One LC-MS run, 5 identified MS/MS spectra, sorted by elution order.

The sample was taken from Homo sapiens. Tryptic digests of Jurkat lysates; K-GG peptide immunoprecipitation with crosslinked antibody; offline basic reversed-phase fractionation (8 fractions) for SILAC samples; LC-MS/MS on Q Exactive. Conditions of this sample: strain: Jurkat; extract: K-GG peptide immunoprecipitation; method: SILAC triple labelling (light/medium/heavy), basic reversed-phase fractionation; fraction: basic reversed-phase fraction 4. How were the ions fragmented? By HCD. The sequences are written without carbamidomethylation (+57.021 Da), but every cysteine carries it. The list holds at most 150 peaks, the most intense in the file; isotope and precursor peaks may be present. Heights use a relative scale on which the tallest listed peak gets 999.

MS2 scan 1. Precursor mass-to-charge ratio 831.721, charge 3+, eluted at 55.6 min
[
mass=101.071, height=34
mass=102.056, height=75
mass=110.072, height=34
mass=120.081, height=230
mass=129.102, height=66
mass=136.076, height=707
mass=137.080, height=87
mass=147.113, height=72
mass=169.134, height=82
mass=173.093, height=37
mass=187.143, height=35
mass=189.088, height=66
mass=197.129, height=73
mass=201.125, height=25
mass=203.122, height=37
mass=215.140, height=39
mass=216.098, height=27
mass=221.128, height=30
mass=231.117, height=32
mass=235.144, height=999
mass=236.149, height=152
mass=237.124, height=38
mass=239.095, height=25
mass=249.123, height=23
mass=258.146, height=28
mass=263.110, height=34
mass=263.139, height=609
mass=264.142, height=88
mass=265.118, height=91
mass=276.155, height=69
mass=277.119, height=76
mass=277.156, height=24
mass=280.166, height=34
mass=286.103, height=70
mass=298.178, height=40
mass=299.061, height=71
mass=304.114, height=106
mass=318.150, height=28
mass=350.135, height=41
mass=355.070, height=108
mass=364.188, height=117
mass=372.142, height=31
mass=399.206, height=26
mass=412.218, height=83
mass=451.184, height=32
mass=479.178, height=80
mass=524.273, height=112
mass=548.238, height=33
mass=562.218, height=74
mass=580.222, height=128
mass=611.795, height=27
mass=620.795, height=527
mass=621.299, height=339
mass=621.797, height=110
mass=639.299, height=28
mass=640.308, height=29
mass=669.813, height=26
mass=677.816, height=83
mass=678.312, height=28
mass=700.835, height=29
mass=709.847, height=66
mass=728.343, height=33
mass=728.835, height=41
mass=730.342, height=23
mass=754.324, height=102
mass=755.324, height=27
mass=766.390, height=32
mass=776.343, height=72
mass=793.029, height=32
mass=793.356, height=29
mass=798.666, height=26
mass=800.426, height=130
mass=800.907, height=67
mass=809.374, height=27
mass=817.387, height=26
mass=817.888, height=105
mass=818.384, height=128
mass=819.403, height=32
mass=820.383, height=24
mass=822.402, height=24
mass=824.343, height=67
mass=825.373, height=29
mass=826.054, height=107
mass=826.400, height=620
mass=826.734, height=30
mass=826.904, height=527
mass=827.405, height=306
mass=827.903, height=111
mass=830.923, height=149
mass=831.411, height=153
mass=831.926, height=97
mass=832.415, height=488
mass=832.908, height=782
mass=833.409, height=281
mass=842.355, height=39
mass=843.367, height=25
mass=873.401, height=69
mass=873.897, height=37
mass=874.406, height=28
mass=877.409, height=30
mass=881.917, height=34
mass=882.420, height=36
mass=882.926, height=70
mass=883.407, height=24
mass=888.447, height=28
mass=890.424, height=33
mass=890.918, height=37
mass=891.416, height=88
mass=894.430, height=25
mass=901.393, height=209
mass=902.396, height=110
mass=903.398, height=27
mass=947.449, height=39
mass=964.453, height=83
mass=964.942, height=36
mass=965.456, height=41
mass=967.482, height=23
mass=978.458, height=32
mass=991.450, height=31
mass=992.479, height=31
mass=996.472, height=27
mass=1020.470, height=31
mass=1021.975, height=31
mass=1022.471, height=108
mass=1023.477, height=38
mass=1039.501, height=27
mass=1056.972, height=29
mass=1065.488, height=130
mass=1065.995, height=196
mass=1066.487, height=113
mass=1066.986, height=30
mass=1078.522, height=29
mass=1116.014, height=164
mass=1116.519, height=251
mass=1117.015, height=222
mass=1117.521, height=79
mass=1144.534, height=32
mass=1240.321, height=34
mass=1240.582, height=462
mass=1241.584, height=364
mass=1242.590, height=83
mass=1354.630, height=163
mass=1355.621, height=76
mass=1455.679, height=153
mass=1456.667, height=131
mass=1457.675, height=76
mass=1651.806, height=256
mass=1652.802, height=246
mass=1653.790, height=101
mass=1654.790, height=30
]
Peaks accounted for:
1240.582 y10
620.795 y10++
1354.630 y11
677.816 y11++
1455.679 y12
728.343 y12++
1651.806 y14
826.400 y14++
964.453 y16++
1021.975 y17++
1065.488 y18++
1116.014 y19++
263.139 b2
364.188 b3
842.355 b7
611.795 y10-H2O++
817.387 y14-H2O++
817.888 y14-NH3++
881.917 y15-H2O++
1056.972 y18-NH3++
548.238 b5-H2O
824.343 b7-H2O
1020.470 b9-H2O
235.144 a2
826.054 precursor-NH3+++
169.134 internal PV-CO
189.088 internal TS
197.129 internal PV
201.125 internal VT
216.098 internal TN
221.128 internal TF-CO
237.124 internal YT-CO
249.123 internal TF
258.146 internal EK
265.118 internal YT
277.119 internal FE
280.166 internal PVT-H2O
286.103 internal TSD-H2O
298.178 internal PVT
304.114 internal TSD
350.135 internal SDF
412.218 internal PVTN
451.184 internal TSDF
479.178 internal SDFE
102.056 immonium E
120.081 immonium F
136.076 immonium Y
137.080 immonium Y isotope
236.149 a2 isotope
264.142 b2 isotope
621.299 y10++ isotope
621.797 y10++ 2nd isotope
678.312 y11++ isotope
818.384 y14-NH3++ isotope
826.904 y14++ isotope
827.405 y14++ 2nd isotope
827.903 y14++ 3rd isotope
882.420 y15-H2O++ isotope
882.926 y15-H2O++ 2nd isotope
1065.995 y18++ isotope
1116.519 y19++ isotope
1117.015 y19++ 2nd isotope
1117.521 y19++ 3rd isotope
1241.584 y10 isotope
1242.590 y10 2nd isotope
1652.802 y14 isotope
Assignment: VYTSDFEPVTNPKFDDTFEKN, probability 0.90

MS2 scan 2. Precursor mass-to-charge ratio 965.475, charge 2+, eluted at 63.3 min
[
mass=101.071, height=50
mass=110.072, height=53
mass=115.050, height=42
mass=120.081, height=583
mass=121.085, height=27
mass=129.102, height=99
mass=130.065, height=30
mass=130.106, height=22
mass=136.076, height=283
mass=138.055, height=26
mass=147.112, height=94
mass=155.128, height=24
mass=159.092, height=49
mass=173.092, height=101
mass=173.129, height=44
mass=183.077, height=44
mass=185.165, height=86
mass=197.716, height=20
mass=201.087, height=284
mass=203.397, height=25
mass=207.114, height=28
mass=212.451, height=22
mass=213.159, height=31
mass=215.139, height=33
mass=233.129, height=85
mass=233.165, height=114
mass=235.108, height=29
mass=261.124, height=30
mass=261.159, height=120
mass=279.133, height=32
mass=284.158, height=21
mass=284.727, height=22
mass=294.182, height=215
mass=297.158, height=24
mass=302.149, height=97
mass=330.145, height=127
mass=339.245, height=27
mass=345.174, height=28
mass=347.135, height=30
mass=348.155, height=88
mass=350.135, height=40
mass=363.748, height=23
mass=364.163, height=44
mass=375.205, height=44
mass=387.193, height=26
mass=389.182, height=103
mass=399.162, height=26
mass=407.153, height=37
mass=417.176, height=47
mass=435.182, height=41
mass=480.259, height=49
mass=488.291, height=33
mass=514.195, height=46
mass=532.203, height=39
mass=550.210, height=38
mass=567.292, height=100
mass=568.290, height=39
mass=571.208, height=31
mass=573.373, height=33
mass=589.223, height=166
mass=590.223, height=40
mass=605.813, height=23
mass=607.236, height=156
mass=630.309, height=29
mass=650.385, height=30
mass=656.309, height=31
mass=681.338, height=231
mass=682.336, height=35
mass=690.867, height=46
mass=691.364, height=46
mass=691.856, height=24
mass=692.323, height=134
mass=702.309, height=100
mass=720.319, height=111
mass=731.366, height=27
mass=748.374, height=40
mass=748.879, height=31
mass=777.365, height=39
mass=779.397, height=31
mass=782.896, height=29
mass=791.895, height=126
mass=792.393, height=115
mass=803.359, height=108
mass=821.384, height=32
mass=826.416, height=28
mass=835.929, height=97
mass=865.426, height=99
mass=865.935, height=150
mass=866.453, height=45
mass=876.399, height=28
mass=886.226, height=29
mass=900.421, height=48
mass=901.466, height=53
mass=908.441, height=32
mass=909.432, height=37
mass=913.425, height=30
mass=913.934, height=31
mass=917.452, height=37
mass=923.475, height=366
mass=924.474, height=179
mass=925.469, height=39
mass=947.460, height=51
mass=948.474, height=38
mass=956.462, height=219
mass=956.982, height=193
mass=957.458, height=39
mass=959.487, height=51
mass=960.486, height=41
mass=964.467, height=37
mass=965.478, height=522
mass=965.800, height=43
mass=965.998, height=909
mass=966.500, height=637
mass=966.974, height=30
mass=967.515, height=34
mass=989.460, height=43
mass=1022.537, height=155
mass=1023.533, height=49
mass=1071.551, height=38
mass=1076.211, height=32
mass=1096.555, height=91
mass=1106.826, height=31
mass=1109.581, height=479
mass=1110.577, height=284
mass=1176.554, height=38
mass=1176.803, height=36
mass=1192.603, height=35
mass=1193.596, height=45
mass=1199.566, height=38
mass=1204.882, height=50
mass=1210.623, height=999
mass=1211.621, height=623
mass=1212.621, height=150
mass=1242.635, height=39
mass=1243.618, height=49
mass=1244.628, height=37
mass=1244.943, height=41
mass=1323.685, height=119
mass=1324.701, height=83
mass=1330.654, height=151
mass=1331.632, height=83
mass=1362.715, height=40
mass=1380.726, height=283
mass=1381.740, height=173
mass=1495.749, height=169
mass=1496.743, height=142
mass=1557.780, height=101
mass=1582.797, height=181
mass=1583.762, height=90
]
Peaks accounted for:
923.475 y7
1022.537 y8
1109.581 y9
1210.623 y10
605.813 y10++
1380.726 y12
690.867 y12++
1495.749 y13
748.374 y13++
1582.797 y14
791.895 y14++
865.426 y15++
201.087 b2
348.155 b3
435.182 b4
550.210 b5
607.236 b6
720.319 b7
1192.603 y10-H2O
1193.596 y10-NH3
1362.715 y12-H2O
782.896 y14-H2O++
183.077 b2-H2O
330.145 b3-H2O
417.176 b4-H2O
532.203 b5-H2O
589.223 b6-H2O
702.309 b7-H2O
803.359 b8-H2O
989.460 b10-H2O
173.092 a2
692.323 a7
956.462 precursor-H2O++
956.982 precursor-NH3++
965.478 precursor++
215.139 internal IT
407.153 internal FSDG
120.081 immonium F
159.092 immonium W
121.085 immonium F isotope
590.223 b6-H2O isotope
691.364 y12++ isotope
748.879 y13++ isotope
792.393 y14++ isotope
865.935 y15++ isotope
924.474 y7 isotope
925.469 y7 2nd isotope
1023.533 y8 isotope
1110.577 y9 isotope
1211.621 y10 isotope
1212.621 y10 2nd isotope
1381.740 y12 isotope
1496.743 y13 isotope
Assignment: EAFSDGITSVKN(deam)SWFKI, probability 0.90

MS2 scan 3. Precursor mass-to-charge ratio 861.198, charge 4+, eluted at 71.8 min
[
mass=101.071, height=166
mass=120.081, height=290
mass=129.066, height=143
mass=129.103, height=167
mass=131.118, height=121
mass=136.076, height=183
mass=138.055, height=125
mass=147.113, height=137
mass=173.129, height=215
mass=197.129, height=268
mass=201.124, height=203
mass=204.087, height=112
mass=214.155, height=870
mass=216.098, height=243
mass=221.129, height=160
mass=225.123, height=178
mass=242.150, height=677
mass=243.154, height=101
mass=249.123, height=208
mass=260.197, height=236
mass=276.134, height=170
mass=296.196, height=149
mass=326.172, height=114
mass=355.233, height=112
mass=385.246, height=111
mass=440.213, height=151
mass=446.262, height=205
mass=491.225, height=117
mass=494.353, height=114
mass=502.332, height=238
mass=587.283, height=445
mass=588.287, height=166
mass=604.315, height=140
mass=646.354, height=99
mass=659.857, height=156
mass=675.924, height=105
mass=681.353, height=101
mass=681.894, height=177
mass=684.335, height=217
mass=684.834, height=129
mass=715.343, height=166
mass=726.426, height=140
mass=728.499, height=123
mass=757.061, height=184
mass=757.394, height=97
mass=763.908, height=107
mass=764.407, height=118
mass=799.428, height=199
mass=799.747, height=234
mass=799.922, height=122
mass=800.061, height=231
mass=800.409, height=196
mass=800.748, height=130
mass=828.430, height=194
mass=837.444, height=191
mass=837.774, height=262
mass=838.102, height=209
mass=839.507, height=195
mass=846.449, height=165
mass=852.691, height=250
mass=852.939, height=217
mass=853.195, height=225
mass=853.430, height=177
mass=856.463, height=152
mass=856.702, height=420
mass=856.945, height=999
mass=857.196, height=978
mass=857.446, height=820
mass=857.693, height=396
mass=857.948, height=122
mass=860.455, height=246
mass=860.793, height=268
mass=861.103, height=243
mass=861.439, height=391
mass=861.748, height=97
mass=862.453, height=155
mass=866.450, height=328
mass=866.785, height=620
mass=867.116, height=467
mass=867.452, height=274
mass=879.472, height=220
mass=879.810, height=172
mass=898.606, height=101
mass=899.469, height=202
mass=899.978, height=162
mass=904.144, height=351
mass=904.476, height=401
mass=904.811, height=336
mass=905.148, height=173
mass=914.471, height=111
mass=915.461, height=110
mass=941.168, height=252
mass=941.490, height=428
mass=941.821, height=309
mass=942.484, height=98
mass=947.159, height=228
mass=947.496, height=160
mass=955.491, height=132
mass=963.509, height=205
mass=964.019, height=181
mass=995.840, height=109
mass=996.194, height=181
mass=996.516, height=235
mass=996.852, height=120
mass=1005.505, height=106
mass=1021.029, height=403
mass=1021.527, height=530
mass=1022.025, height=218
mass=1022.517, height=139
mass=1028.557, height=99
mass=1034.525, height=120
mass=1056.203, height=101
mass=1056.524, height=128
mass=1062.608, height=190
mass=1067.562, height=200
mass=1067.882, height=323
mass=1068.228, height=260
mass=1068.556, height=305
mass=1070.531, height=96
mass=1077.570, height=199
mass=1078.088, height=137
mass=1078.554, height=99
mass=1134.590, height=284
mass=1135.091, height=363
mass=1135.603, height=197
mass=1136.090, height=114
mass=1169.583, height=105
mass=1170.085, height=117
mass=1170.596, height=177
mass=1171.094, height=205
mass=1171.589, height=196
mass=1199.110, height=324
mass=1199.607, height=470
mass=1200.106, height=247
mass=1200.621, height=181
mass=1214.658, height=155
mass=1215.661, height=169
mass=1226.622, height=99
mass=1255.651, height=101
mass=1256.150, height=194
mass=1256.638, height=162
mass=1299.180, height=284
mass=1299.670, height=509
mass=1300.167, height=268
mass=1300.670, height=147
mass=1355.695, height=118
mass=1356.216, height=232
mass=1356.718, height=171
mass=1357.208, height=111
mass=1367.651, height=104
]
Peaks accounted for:
260.197 y2
502.332 y4
963.509 y17++
1021.029 y18++
1077.570 y19++
1134.590 y20++
1199.110 y21++
799.747 y21+++
1255.651 y22++
837.444 y22+++
1299.180 y23++
866.450 y23+++
1355.695 y24++
904.144 y24+++
995.840 y26+++
1067.562 y28+++
242.150 b2
604.315 b5
225.123 b2-NH3
326.172 b3-NH3
440.213 b4-NH3
587.283 b5-NH3
715.343 b6-NH3
828.430 b7-NH3
914.471 b8-H2O
915.461 b8-NH3
1028.557 b9-NH3
101.071 a1
214.155 a2
856.702 precursor-H2O++++
856.945 precursor-NH3++++
173.129 internal LS-CO
201.124 internal LS
216.098 internal TN
276.134 internal FQ
491.225 internal TNFQ
120.081 immonium F
136.076 immonium Y
243.154 b2 isotope
588.287 b5-NH3 isotope
837.774 y22+++ isotope
838.102 y22+++ 2nd isotope
857.196 precursor-NH3++++ isotope
857.446 precursor-NH3++++ 2nd isotope
857.693 precursor-NH3++++ 3rd isotope
866.785 y23+++ isotope
867.116 y23+++ 2nd isotope
867.452 y23+++ 3rd isotope
904.476 y24+++ isotope
904.811 y24+++ 2nd isotope
905.148 y24+++ 3rd isotope
964.019 y17++ isotope
1021.527 y18++ isotope
1022.025 y18++ 2nd isotope
1135.091 y20++ isotope
1135.603 y20++ 2nd isotope
1199.607 y21++ isotope
1200.106 y21++ 2nd isotope
1256.150 y22++ isotope
Assignment: QITNFQLSIENLDQ(deam)SLAHYGRPKIDGELKI, probability 0.90

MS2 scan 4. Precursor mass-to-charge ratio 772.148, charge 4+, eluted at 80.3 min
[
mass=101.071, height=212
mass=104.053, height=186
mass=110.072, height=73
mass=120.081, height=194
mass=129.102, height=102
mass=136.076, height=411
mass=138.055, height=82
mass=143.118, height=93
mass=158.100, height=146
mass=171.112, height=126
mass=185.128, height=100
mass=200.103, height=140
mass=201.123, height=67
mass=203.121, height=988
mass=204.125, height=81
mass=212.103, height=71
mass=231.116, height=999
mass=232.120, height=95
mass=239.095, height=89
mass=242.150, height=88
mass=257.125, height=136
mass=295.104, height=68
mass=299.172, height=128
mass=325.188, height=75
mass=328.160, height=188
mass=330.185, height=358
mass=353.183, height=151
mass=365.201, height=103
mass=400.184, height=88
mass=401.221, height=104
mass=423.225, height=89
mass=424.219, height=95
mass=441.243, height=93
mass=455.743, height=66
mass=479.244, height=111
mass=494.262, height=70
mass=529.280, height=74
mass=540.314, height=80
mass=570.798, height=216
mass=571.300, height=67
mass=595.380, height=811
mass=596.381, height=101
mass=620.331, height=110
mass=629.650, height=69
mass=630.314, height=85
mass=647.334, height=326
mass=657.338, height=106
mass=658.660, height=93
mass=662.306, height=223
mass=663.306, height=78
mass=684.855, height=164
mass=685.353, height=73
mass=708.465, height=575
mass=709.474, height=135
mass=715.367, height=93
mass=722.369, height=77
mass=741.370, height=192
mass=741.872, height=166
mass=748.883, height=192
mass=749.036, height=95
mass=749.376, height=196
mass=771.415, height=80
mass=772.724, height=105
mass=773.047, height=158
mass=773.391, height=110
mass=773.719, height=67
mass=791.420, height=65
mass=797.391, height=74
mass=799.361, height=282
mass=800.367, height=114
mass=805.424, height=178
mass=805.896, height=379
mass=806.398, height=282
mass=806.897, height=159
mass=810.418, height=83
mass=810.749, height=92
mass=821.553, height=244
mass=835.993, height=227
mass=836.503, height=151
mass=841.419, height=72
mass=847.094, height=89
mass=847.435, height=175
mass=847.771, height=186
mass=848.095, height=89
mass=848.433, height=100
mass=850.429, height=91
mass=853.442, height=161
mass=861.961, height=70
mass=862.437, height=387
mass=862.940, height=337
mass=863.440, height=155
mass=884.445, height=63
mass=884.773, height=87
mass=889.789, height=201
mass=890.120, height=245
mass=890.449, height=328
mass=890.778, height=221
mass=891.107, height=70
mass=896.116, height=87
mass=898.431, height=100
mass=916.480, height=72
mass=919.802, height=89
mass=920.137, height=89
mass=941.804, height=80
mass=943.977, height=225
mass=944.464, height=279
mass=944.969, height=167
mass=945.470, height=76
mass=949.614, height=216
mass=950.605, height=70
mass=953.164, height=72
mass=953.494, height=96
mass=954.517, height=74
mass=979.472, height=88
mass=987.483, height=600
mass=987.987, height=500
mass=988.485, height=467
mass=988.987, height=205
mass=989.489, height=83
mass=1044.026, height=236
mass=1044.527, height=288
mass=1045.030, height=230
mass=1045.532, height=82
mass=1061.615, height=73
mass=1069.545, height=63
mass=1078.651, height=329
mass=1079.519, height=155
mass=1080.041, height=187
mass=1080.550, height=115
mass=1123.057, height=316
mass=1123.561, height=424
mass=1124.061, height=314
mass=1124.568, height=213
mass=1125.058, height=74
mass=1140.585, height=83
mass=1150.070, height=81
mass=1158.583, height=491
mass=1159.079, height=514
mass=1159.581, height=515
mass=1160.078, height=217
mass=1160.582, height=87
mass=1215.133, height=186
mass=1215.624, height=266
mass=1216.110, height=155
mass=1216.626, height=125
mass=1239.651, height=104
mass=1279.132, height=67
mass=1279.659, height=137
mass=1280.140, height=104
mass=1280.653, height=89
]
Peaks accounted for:
741.370 y13++
805.896 y14++
862.437 y15++
943.977 y16++
629.650 y16+++
987.483 y17++
658.660 y17+++
1044.026 y18++
1123.057 y20++
749.036 y20+++
1158.583 y21++
1215.133 y22++
810.418 y22+++
231.116 b2
330.185 b3
401.221 b4
529.280 b5
657.338 b6
797.391 y14-NH3++
853.442 y15-H2O++
1150.070 y21-NH3++
203.121 a2
299.172 internal VAQ
328.160 internal AQQ
441.243 internal AQQL
101.071 immonium Q
104.053 immonium M
110.072 immonium H
136.076 immonium Y
204.125 a2 isotope
232.120 b2 isotope
741.872 y13++ isotope
749.376 y20+++ isotope
806.398 y14++ isotope
806.897 y14++ 2nd isotope
810.749 y22+++ isotope
862.940 y15++ isotope
863.440 y15++ 2nd isotope
987.987 y17++ isotope
988.485 y17++ 2nd isotope
988.987 y17++ 3rd isotope
1044.527 y18++ isotope
1045.030 y18++ 2nd isotope
1045.532 y18++ 3rd isotope
1123.561 y20++ isotope
1124.061 y20++ 2nd isotope
1124.568 y20++ 3rd isotope
1159.079 y21++ isotope
1159.581 y21++ 2nd isotope
1160.078 y21++ 3rd isotope
Assignment: MVVAQQLASALSYLENKNLVHGNVCGRN, probability 0.90

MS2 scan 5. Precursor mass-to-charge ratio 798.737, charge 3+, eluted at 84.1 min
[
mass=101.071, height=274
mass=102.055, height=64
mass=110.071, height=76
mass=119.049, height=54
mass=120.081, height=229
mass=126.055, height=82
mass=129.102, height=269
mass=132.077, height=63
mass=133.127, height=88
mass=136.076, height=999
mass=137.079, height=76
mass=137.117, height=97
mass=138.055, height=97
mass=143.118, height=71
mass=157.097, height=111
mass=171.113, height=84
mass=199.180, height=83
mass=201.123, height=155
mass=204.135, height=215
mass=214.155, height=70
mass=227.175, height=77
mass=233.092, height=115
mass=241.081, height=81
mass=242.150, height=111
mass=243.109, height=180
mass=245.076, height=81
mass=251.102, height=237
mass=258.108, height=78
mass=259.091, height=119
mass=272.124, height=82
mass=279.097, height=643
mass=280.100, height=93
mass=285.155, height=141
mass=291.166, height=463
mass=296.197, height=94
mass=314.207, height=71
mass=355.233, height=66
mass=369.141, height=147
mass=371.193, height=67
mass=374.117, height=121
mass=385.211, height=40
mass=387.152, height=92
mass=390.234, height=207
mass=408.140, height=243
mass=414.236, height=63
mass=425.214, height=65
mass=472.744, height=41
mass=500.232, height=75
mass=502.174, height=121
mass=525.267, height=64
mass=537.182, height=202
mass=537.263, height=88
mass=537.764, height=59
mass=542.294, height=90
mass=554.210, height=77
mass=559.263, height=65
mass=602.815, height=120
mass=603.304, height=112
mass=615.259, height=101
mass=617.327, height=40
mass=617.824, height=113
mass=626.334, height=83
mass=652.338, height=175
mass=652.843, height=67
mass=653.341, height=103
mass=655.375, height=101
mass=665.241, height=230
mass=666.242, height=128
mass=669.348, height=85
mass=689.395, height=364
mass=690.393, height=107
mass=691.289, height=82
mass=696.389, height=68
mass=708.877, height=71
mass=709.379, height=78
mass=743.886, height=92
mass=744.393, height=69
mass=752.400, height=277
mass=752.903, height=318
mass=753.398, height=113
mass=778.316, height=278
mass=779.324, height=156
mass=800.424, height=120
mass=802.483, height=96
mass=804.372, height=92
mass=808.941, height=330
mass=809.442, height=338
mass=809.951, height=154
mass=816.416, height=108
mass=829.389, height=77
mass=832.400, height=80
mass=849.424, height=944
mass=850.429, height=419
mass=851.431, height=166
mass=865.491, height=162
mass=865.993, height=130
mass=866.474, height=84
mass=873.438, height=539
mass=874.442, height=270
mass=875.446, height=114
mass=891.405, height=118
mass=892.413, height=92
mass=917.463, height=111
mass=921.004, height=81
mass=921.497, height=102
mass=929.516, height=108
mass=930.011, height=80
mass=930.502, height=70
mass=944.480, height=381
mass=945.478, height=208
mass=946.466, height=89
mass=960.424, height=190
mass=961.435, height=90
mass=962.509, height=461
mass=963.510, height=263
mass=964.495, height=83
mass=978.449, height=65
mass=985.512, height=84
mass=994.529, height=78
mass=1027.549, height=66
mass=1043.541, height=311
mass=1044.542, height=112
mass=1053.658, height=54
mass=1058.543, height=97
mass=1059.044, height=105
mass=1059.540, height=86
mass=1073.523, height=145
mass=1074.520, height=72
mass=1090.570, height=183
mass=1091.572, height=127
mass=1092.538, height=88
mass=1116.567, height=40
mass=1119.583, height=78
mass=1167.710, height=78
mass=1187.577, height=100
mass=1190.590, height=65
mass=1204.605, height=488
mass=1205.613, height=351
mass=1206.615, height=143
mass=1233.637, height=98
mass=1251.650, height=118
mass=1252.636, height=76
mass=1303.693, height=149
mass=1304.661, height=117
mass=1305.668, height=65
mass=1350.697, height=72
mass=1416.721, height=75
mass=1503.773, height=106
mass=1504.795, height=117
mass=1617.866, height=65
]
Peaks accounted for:
689.395 y7
849.424 y8
425.214 y8++
962.509 y9
1090.570 y10
1204.605 y11
602.815 y11++
1303.693 y12
652.338 y12++
708.877 y13++
1503.773 y14
752.400 y14++
808.941 y15++
865.491 y16++
929.516 y17++
1058.543 y19++
279.097 b2
408.140 b3
537.182 b4
665.241 b5
778.316 b6
891.405 b7
978.449 b8
1190.590 b10
1304.661 b11
832.400 y8-NH3
944.480 y9-H2O
472.744 y9-H2O++
537.263 y10-NH3++
1187.577 y11-NH3
743.886 y14-NH3++
800.424 y15-NH3++
921.004 y17-NH3++
985.512 y18-NH3++
960.424 b8-H2O
1073.523 b9-H2O
251.102 a2
199.180 internal II-CO
201.123 internal IS
214.155 internal QI-CO
227.175 internal II
241.081 internal EE-H2O
242.150 internal QI
243.109 internal NQ
245.076 internal DE
258.108 internal EQ
259.091 internal EE
296.197 internal IIS-H2O
314.207 internal IIS
355.233 internal QII
369.141 internal EEQ-H2O
371.193 internal EQI
374.117 internal DEE
387.152 internal EEQ
414.236 internal SLVN
500.232 internal EEQI
502.174 internal DEEQ
101.071 immonium Q
102.055 immonium E
136.076 immonium Y
137.079 immonium Y isotope
280.100 b2 isotope
537.764 y10-NH3++ isotope
652.843 y12++ isotope
653.341 y12++ 2nd isotope
666.242 b5 isotope
690.393 y7 isotope
709.379 y13++ isotope
744.393 y14-NH3++ isotope
752.903 y14++ isotope
753.398 y14++ 2nd isotope
779.324 b6 isotope
809.442 y15++ isotope
809.951 y15++ 2nd isotope
850.429 y8 isotope
851.431 y8 2nd isotope
865.993 y16++ isotope
892.413 b7 isotope
930.011 y17++ isotope
945.478 y9-H2O isotope
961.435 b8-H2O isotope
963.510 y9 isotope
1059.044 y19++ isotope
1059.540 y19++ 2nd isotope
1074.520 b9-H2O isotope
1091.572 y10 isotope
1205.613 y11 isotope
1206.615 y11 2nd isotope
1305.668 b11 isotope
Assignment: YDEEQIISLVNQICGKVSGKN, probability 0.99